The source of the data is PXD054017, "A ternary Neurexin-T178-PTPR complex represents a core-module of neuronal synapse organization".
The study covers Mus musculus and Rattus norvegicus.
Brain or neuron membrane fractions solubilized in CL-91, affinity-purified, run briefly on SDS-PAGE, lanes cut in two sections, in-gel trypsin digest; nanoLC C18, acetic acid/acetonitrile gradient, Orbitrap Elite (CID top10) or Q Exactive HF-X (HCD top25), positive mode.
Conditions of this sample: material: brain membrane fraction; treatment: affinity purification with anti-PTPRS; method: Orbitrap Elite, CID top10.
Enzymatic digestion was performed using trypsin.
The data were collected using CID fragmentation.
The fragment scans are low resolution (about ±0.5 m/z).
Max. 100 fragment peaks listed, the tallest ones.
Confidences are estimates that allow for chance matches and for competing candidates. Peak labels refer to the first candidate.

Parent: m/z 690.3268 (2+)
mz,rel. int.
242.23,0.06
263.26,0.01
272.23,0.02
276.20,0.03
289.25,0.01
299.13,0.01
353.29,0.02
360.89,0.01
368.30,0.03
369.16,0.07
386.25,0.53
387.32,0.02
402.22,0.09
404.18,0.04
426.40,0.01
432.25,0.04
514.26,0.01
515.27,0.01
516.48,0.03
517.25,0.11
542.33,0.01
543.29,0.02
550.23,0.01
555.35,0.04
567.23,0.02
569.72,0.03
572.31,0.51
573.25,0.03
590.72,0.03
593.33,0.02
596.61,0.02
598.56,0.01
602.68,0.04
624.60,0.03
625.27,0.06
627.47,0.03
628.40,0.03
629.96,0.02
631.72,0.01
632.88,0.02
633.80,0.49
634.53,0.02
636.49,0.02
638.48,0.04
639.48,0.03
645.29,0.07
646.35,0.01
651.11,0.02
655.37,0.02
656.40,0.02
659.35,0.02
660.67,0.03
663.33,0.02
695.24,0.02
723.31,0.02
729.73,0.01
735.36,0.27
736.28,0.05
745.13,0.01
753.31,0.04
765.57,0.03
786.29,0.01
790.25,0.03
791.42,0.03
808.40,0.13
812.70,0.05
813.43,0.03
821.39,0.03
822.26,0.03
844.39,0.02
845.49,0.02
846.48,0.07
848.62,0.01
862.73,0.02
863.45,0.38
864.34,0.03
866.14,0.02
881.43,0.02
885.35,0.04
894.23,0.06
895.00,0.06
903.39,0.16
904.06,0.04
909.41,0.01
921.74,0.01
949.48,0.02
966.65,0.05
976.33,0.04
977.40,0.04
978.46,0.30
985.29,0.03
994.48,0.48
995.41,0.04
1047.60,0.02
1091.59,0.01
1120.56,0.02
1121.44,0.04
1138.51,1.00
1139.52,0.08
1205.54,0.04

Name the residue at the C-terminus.
That is arginine (R).

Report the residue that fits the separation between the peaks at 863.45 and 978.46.
The gap amounts to 115.01; the matching residue is aspartate (D) at residue mass 115.03.

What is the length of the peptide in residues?
10 residues in total.

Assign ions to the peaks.
242.23 b2 | 272.23 y2-17 | 369.16 y3-17 | 386.25 y3 | 387.32 y3 iso1 | 402.22 b3 | 432.25 y6(2+) | 517.25 b4 | 555.35 y4-17 | 569.72 y8(2+) | 572.31 y4 | 573.25 y4 iso1 | 628.40 b5-17 | 633.80 y9(2+) | 645.29 b5 | 646.35 b5 iso1 | 735.36 y5 | 736.28 y5 iso1 | 808.40 b6 | 846.48 y6-17 | 863.45 y6 | 864.34 y6 iso1 | 977.40 b7-17 | 978.46 y7 | 994.48 b7 | 995.41 b7 iso1 | 1121.44 y8-17 | 1138.51 y8 | 1139.52 y8 iso1 | 1205.54 b9

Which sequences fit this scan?
IKC[+57.0215]DQYWPNR
Assignment confidence: firm, 99%